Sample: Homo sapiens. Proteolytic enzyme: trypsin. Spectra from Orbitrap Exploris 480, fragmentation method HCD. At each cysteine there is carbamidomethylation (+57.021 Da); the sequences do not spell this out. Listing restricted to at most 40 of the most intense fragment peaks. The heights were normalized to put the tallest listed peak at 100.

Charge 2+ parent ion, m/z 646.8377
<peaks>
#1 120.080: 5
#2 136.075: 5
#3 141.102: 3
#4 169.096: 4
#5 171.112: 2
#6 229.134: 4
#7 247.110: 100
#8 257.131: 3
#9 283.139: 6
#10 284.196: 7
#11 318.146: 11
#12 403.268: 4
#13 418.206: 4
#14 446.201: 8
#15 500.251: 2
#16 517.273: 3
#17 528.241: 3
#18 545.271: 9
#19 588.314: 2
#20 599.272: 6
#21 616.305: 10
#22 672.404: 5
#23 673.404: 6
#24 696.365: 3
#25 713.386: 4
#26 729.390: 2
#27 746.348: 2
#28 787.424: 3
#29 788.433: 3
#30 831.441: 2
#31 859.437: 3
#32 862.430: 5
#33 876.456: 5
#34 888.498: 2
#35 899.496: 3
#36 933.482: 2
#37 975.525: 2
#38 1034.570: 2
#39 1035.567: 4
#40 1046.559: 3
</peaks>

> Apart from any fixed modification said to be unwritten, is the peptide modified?
Modifications to report: none.

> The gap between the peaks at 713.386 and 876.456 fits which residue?
The interval measures 163.070 and matches tyrosine (Y), residue mass 163.063.

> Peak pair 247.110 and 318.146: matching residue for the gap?
Subtraction gives 71.036, which matches the residue mass of alanine (A) (71.037).

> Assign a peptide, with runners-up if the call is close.
LGLFPANYVAPM
Estimated probability: 99%

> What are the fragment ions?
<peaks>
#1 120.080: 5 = immonium F
#2 136.075: 5 = immonium Y
#3 141.102: 3 = internal PA-CO
#4 169.096: 4 = internal PA
#5 171.112: 2 = b2
#6 229.134: 4 = none
#7 247.110: 100 = y2
#8 257.131: 3 = none
#9 283.139: 6 = internal PAN
#10 284.196: 7 = b3
#11 318.146: 11 = y3
#12 403.268: 4 = none
#13 418.206: 4 = none
#14 446.201: 8 = internal PANY
#15 500.251: 2 = none
#16 517.273: 3 = none
#17 528.241: 3 = none
#18 545.271: 9 = internal PANYV
#19 588.314: 2 = none
#20 599.272: 6 = none
#21 616.305: 10 = internal PANYVA
#22 672.404: 5 = none
#23 673.404: 6 = none
#24 696.365: 3 = b7-NH3
#25 713.386: 4 = b7
#26 729.390: 2 = none
#27 746.348: 2 = none
#28 787.424: 3 = none
#29 788.433: 3 = none
#30 831.441: 2 = none
#31 859.437: 3 = b8-NH3
#32 862.430: 5 = none
#33 876.456: 5 = b8
#34 888.498: 2 = none
#35 899.496: 3 = none
#36 933.482: 2 = none
#37 975.525: 2 = b9
#38 1034.570: 2 = none
#39 1035.567: 4 = none
#40 1046.559: 3 = b10
</peaks>